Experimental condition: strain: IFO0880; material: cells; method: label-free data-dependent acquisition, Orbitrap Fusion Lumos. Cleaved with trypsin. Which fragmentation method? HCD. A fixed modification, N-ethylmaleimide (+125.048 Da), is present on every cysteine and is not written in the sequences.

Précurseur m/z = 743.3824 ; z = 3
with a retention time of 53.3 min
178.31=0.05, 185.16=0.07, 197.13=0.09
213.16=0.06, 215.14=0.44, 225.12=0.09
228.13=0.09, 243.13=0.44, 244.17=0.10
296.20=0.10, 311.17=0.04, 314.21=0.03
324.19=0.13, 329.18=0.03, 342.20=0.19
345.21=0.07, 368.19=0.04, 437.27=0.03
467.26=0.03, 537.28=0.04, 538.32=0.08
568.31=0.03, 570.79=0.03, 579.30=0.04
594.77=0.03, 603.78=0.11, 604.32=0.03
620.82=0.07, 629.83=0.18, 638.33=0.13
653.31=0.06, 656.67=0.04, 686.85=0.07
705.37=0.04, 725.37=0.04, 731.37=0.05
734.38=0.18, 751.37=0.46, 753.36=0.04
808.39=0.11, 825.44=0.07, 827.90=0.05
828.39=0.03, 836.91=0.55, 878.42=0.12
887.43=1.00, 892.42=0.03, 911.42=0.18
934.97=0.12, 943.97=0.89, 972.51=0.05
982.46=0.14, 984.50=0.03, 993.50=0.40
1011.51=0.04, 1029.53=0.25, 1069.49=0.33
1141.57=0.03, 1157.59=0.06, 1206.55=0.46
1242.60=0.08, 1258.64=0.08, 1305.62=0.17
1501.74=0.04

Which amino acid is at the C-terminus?
Arginine, R.

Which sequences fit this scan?
- ELVLTGNPVVHSAGTDTAYQR 0.99

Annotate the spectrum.
internal-LV-CO	185.16
internal-PV	197.13
internal-LV	213.16
a2	215.14
b2-H2O	225.12
b2	243.13
internal-PVV	296.20
internal-NPV	311.17
a3	314.21
b3-H2O	324.19
b3	342.20
internal-GNPV	368.19
b4-H2O	437.27
y4	537.28
b5-H2O	538.32
y11-H2O²⁺	594.77
y11²⁺	603.78
y5	638.33
y12²⁺	653.31
y14²⁺	751.37
y6	753.36
y15²⁺	808.39
y16-H2O²⁺	827.90
y16-NH3²⁺	828.39
y16²⁺	836.91
y17-H2O²⁺	878.42
y17²⁺	887.43
y8	911.42
y18-H2O²⁺	934.97
y18²⁺	943.97
y9	982.46
y19-H2O²⁺	984.50
y19²⁺	993.50
y10	1069.49
y11	1206.55
y12	1305.62
y14	1501.74

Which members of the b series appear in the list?
b2 and b3.

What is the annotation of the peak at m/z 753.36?
m/z 753.36 is labelled y6, which refers to the last 6 residues (DTAYQR), charge 1+.